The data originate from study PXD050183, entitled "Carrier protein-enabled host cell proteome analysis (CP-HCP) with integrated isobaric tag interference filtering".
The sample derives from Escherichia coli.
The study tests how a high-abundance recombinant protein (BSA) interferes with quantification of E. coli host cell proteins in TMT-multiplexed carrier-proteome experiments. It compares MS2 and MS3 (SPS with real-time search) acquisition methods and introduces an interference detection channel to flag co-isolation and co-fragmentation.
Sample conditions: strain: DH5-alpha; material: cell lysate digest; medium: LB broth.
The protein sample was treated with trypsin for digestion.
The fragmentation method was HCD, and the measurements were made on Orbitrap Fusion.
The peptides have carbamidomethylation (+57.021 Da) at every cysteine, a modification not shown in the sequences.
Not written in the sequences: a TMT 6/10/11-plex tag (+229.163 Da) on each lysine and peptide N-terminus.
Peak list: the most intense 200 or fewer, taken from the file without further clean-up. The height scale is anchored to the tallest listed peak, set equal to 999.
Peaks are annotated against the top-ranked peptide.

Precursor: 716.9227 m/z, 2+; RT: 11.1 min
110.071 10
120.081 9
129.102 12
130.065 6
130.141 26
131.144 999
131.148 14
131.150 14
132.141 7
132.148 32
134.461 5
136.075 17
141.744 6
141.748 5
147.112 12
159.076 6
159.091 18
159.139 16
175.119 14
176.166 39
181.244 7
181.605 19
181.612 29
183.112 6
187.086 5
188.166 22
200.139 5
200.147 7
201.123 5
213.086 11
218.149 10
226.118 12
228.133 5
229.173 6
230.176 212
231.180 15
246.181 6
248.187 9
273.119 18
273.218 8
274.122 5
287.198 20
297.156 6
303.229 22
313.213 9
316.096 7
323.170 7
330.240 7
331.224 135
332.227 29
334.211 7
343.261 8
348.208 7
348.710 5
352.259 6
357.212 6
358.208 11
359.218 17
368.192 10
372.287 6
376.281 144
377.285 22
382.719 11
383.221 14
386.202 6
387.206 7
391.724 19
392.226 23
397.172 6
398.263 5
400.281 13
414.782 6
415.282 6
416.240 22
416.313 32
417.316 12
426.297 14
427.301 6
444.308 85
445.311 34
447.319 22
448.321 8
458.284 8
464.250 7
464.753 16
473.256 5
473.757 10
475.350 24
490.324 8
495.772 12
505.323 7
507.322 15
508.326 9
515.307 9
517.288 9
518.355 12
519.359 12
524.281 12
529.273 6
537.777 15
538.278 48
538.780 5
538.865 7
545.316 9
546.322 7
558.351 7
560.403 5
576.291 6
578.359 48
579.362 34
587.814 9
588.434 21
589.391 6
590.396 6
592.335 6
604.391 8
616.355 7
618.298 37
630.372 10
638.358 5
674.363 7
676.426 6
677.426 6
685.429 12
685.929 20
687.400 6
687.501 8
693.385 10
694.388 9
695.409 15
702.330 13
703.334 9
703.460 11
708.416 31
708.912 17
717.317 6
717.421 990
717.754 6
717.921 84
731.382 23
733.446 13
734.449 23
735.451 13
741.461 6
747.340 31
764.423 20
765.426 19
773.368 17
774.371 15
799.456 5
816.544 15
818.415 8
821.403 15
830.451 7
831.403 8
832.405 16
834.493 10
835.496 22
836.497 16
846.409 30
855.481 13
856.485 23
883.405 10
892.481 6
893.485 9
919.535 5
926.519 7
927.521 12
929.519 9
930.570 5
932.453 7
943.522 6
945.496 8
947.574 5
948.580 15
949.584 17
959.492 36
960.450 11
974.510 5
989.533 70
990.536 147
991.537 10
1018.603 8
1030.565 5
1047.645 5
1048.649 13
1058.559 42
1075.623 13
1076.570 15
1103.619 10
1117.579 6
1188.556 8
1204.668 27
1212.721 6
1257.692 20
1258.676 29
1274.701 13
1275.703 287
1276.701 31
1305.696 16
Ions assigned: 376.281 = y1 | 507.322 = y2 | 578.359 = y3 | 693.385 = y4 | 764.423 = y5 | 382.719 = y5++ | 892.481 = y6 | 989.533 = y7 | 331.224 = b1 | 444.308 = b2 | 855.481 = b6 | 926.519 = b7 | 426.297 = b2-H2O | 303.229 = a1 | 416.313 = a2 | 708.416 = parent-NH3++ | 130.141 = tag reporter | 131.144 = tag reporter | 131.148 = tag reporter | 131.150 = tag reporter | 332.227 = b1 13C | 377.285 = y1 13C | 417.316 = a2 13C | 427.301 = b2-H2O 13C | 445.311 = b2 13C | 508.326 = y2 13C | 579.362 = y3 13C | 694.388 = y4 13C | 708.912 = parent-NH3++ 13C | 765.426 = y5 13C
Putative IDs:
#1 TIPQADAMK: secure
Modified residues: only the fixed ones
Mass error: +10.3 ppm
Explained intensity: 34%
Cleavages seen: 8 of 8
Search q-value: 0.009
Source protein: Adenylate kinase (adk, P69442)
Organism: Escherichia coli
Order not fixed by the main ion series: none